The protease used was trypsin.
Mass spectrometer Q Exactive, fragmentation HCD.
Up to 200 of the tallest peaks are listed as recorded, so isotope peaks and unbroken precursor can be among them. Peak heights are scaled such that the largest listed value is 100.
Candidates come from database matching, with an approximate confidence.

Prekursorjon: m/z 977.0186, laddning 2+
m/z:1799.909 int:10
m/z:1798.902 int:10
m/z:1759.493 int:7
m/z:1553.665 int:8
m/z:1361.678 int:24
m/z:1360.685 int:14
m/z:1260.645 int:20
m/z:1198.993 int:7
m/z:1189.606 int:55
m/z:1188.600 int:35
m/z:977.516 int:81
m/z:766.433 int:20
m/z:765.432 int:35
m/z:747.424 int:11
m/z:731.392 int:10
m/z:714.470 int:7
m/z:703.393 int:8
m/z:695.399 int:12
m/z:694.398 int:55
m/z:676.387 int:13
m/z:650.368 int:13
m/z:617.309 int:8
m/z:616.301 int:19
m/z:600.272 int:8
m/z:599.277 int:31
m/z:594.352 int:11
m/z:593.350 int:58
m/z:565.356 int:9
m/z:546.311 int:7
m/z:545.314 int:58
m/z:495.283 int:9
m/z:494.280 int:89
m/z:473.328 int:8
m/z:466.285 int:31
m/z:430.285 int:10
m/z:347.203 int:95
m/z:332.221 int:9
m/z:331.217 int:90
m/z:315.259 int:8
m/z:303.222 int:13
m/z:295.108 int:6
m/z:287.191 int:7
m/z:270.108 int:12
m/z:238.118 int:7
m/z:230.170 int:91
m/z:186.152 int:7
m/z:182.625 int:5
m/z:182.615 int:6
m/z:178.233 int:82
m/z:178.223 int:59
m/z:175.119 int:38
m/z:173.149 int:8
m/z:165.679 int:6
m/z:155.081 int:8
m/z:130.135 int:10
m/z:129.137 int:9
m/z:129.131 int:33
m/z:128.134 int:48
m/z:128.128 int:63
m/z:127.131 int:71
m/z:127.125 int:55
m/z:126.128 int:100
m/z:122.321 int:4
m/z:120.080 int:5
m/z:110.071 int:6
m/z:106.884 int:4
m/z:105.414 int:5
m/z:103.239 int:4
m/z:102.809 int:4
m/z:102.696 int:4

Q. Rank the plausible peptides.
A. [TMT6plex]-TYVTAPGTGFLPGDTAR (0.99)

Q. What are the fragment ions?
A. 120.08 imm F, 126.13 reporter, 127.13 reporter, 127.13 reporter, 128.13 reporter, 128.13 reporter, 129.13 reporter, 129.14 reporter, 130.14 reporter, 155.08 PG internal, 175.12 y1, 230.17 whole tag, 270.11 PGD internal, 303.22 a1, 331.22 b1, 332.22 b1+i, 347.20 y3, 466.29 a2, 494.28 b2, 495.28 b2+i, 565.36 a3, 593.35 b3, 594.35 b3+i, 599.28 y6-NH3, 616.30 y6, 617.31 y6+i, 676.39 b4-H2O, 694.40 b4, 695.40 b4+i, 747.42 b5-H2O, 765.43 b5, 766.43 b5+i, 1188.60 y12, 1360.69 y14

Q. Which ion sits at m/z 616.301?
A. The m/z 616.301 peak is y6, meaning the last 6 residues (PGDTAR), charge 1+.